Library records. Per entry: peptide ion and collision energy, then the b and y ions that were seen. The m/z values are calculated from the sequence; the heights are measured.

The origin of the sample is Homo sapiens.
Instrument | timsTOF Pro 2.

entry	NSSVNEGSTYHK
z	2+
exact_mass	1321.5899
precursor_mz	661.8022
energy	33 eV
Mass,INTENSITY,annotation
284.1717,0.59,y2
289.1143,0.49,b3
388.1827,0.84,b4
447.2350,0.98,y3
548.2827,0.94,y4
631.2682,0.84,b6
635.3148,0.88,y5
692.3362,1.00,y6
821.3788,0.90,y7
935.4218,0.78,y8
1034.4901,0.41,y9
1121.5222,0.71,y10
END

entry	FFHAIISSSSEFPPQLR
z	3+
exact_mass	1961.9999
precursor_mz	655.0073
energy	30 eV
Mass,INTENSITY,annotation
305.6872,0.97,y5^2
379.2214,0.75,y6^2
432.2030,0.37,b3
503.2401,0.49,b4
513.3143,1.00,y4
610.3671,0.33,y5
616.3242,0.17,b5
677.3273,0.55,b12^2
729.4083,0.13,b6
757.4355,0.29,y6
990.5043,0.43,b9
END

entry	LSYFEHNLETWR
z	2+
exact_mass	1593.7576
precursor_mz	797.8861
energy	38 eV
Mass,INTENSITY,annotation
361.1983,0.39,y2
364.1867,0.36,b3
462.2459,0.32,y3
511.2551,0.34,b4
591.2885,0.70,y4
640.2977,0.36,b5
704.3726,1.00,y5
777.3566,0.39,b6
818.4155,0.30,y6
891.3995,0.61,b7
955.4744,0.17,y7
1004.4836,0.97,b8
1084.5171,0.14,y8
1231.5854,0.13,y9
END

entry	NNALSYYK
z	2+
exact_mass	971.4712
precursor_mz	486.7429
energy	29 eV
Mass,INTENSITY,annotation
229.0931,0.33,b2
300.1302,0.05,b3
310.1761,0.25,y2
473.2395,0.24,y3
560.2715,1.00,y4
673.3555,0.22,y5
744.3926,0.13,y6
858.4356,0.11,y7
END

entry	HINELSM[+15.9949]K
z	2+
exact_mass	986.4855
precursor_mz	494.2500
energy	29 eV
Mass,INTENSITY,annotation
251.1503,0.88,b2
294.1482,0.53,y2
365.1932,0.61,b3
381.1802,0.54,y3
494.2358,0.76,b4
494.2643,0.63,y4
607.3198,0.34,b5
694.3519,1.00,b6
737.3498,0.30,y6
850.4339,0.29,y7
END

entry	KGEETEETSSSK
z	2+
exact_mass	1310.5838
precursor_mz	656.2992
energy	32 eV
Mass,INTENSITY,annotation
234.1448,0.40,y2
321.1768,0.74,y3
408.2089,0.58,y4
444.2089,0.54,b4
509.2566,0.72,y5
545.2566,0.54,b5
638.2991,1.00,y6
767.3417,0.47,y7
803.3417,0.67,b7
868.3894,0.42,y8
997.4320,0.58,y9
1078.4535,0.21,b10
1126.4746,0.40,y10
1183.4961,0.40,y11
END

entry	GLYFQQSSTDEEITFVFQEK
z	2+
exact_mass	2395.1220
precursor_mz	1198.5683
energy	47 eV
Mass,INTENSITY,annotation
404.2140,1.00,y3
551.2824,0.56,y4
609.3031,0.54,b5
797.4192,0.28,y6
898.4669,0.28,y7
END

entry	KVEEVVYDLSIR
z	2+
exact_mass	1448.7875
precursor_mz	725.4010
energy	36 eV
Mass,INTENSITY,annotation
228.1707,0.24,b2
288.2030,0.30,y2
357.2133,0.63,b3
375.2350,0.49,y3
486.2558,0.55,b4
488.3191,1.00,y4
585.3243,0.41,b5
603.3461,0.90,y5
684.3926,0.81,b6
766.4094,0.54,y6
847.4560,0.40,b7
865.4778,0.41,y7
962.4829,0.19,b8
964.5462,0.27,y8
1075.5670,0.39,b9
1093.5887,0.29,y9
1162.5990,0.21,b10
1222.6313,0.21,y10
1321.6998,0.33,y11
END

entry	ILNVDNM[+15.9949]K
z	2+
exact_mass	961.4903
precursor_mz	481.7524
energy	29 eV
Mass,INTENSITY,annotation
227.1754,0.79,b2
294.1482,0.78,y2
341.2183,1.00,b3
408.1911,0.43,y3
523.2181,0.52,y4
622.2865,0.70,y5
736.3294,0.64,y6
849.4135,0.34,y7
END

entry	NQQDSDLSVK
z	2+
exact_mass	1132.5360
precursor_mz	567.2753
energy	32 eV
Mass,INTENSITY,annotation
243.1088,0.58,b2
246.1812,0.52,y2
333.2133,0.30,y3
446.2973,0.55,y4
486.1943,0.46,b4
561.3243,0.29,y5
573.2263,0.22,b5
648.3563,0.48,y6
688.2533,0.25,b6
763.3832,1.00,y7
891.4418,0.45,y8
END